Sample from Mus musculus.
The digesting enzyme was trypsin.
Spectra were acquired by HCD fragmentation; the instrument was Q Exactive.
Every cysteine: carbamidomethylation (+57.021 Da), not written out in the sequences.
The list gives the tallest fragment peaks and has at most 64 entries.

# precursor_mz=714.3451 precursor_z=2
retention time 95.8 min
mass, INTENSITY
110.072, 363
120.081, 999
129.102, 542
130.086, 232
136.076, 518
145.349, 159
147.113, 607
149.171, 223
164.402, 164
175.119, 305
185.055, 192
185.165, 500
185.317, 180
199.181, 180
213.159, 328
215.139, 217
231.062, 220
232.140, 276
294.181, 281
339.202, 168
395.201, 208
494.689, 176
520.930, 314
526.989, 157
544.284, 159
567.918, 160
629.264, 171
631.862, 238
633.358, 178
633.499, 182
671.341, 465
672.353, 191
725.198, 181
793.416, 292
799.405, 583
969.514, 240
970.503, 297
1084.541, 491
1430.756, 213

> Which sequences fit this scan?
DDIDGIQYLYGR
Certainty: 99%
Runners-up: -

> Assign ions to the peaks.
immonium Y = 136.076 | y(1) = 175.119 | b(2) = 231.062 | y(2) = 232.140 | y(3) = 395.201 | y(5) = 671.341 | y(6) = 799.405 | y(8) = 969.514 | y(9) = 1084.541

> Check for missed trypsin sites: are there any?
No site was missed.

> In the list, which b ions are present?
b2.